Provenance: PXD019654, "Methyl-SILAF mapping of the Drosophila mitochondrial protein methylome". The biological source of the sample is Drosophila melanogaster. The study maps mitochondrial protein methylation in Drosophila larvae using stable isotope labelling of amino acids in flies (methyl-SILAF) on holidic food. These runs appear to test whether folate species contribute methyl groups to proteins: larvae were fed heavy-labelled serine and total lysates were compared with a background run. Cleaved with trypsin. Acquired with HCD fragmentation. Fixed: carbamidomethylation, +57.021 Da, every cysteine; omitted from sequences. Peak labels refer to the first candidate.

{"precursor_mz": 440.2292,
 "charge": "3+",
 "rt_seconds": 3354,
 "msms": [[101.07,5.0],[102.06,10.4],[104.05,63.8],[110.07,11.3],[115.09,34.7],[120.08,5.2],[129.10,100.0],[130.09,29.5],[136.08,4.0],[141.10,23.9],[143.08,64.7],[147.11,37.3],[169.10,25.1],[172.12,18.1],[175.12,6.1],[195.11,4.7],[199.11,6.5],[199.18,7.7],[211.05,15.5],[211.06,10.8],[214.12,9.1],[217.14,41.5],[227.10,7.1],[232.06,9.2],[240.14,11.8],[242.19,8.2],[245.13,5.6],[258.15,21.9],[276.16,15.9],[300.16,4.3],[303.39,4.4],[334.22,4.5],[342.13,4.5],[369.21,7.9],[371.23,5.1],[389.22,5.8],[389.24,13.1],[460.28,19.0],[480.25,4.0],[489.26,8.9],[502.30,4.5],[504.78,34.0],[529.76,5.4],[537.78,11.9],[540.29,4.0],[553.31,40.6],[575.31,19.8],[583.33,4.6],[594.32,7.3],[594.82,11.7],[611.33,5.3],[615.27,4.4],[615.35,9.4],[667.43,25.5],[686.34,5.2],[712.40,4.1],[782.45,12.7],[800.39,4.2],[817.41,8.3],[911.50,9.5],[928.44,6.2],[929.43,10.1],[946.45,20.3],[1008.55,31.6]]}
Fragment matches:
- y1, 147.11
- y2, 276.16
- y3, 389.24
- y4, 460.28
- y5, 575.31
- y7, 817.41
- y8, 946.45
- y9^2+, 537.78
- y10^2+, 594.32
- b2, 245.13
- y1-H2O, 129.10
- y1-NH3, 130.09
- y2-H2O, 258.15
- y3-H2O, 371.23
- y6-NH3, 686.34
- y7-NH3, 800.39
- y8-H2O, 928.44
- a2, 217.14
- int(DAL), 300.16
- imm. Q, 101.07
- imm. E, 102.06
- imm. M, 104.05
ID: MLKENQDALEK, high, 99%
Mods: none | Formula: C55H95N15O20S | Calculated monoisotopic mass: 1317.6599 Da | Precursor error: +4.5 ppm | Matched intensity: 46% | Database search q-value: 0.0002